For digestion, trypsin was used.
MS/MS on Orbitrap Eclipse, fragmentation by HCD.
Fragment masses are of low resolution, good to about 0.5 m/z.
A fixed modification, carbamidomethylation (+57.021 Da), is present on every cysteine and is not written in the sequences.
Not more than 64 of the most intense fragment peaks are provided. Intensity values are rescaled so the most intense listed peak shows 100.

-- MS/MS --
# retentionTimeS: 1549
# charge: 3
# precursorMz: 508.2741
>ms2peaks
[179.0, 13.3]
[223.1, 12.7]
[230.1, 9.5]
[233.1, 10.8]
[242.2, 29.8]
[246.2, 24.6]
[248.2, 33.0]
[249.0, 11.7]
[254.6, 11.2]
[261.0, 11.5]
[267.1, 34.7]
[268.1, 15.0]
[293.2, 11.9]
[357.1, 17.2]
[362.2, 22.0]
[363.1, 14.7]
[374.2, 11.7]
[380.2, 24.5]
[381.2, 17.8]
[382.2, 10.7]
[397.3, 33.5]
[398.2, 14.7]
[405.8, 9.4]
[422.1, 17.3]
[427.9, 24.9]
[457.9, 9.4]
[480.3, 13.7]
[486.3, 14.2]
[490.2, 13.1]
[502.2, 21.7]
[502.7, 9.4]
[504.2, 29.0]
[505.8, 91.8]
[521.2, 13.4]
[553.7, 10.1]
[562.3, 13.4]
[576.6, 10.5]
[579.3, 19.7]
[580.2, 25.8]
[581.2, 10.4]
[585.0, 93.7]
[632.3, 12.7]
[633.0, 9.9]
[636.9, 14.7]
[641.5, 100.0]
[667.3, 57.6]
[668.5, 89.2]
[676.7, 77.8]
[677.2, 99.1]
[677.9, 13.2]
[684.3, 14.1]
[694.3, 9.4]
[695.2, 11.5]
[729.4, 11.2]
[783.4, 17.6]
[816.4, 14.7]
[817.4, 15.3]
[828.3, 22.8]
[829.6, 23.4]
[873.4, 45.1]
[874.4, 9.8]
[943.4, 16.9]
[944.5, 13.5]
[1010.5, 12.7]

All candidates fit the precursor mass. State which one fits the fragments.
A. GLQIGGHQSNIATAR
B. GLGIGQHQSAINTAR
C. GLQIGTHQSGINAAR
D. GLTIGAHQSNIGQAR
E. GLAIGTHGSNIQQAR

Option E. Ion matches (b and y): 3 for A, 3 for B, 4 for C, 7 for D and 13 for E.

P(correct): 99%
Fragment assignments: [(242.2, "b3"), (246.2, "y2"), (374.2, "y3"), (505.8, "y9^2"), (585.0, "y11^2"), (641.5, "y12^2"), (677.2, "y13^2"), (729.4, "y6"), (816.4, "y7"), (873.4, "y8"), (874.4, "y8+i"), (1010.5, "y9")]